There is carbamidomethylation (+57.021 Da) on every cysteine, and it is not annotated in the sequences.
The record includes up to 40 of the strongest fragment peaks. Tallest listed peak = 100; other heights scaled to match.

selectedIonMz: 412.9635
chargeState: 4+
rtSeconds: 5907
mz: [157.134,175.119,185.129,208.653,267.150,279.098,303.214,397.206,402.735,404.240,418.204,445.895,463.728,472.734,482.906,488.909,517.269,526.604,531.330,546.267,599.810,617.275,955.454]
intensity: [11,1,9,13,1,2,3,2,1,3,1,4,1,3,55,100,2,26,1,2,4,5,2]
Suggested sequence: ALEHFT[+27.9949]DLYDIKR
Confidence in the match: high, 85%
Other candidates: none of these (very low, 15%)
Error: -0.5 ppm
Bonds covered: 10 of 12
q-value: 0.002
Measured neutral mass: 1647.825 Da
Peak labels: y11 3+ at 488.909, y12 3+ at 526.604, y3 2+ at 208.653, a2 at 157.134, b2 at 185.129, b10 2+ at 617.275, y9 2+ at 599.810, y10 3+ at 445.895, y2 at 303.214, y6 2+ at 404.240, b8 at 955.454, internal-YD at 279.098, y8-H2O 2+ at 517.269, y1 at 175.119, y4 at 531.330

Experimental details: organism=Mus musculus. Recorded for this sample: run type: fraction series; strain: C57BL/6; material: hippocampus; extract: synaptosome fraction; treatment: DSSO cross-linking; fraction: SCX fraction 19. Proteins were cut into peptides with trypsin. The instrument was LTQ Orbitrap Elite, and the fragmentation method was CID.